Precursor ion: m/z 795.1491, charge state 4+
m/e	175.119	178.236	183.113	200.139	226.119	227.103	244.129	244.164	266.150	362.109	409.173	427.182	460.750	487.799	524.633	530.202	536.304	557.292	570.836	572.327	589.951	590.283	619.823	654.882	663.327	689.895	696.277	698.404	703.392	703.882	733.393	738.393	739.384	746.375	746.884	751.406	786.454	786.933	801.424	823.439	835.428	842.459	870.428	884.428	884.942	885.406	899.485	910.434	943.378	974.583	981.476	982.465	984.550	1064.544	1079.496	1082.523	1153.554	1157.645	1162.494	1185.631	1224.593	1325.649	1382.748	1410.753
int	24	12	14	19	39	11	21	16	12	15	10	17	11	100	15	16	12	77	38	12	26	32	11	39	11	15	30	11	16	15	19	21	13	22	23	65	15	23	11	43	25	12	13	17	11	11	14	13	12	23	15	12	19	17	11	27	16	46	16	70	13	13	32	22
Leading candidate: AATATRPPGPPPAPQPPS[Phospho]PAPS[Phospho]PPPRPALAR (prob. 0.90)
PTMs: phosphorylation on S18 and phosphorylation on S22
Calculated mass: 3176.5686 Da
Precursor error: -0.4 ppm
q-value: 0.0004
From protein: Proline-rich AKT1 substrate 1 (Akt1s1, Q9D1F4)
Location: 71-101
Organism: Mus musculus
Measured neutral mass: 3176.567 Da
Fragment ions:
mz,ion
175.119,y1
226.119,b3-18
244.129,b3
266.150,PPA internal
362.109,PPS[Phospho] internal
460.750,b10^2+
487.799,y9^2+
530.202,PPS[Phospho]PA internal
570.836,y11-98^2+
589.951,y16^3+
590.283,y16^3+ iso1
619.823,y11^2+
654.882,y13-98^2+
823.439,b9
835.428,y16-98^2+
884.428,y16^2+
974.583,y9
1157.645,a13
1185.631,b13
1325.649,b27-98^2+
1382.748,a15
1410.753,b15

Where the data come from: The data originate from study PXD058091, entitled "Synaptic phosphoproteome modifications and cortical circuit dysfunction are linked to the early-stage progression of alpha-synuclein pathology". Derived from Mus musculus. Conditions of this sample: strain: C57; material: sensorimotor cortex homogenate; treatment: monomeric alpha-synuclein (control); time: 3 months post-injection; extract: phosphopeptide enrichment (PolyMAC). Enzyme: trypsin. Mass spectrometer Orbitrap Fusion Lumos, fragmentation HCD.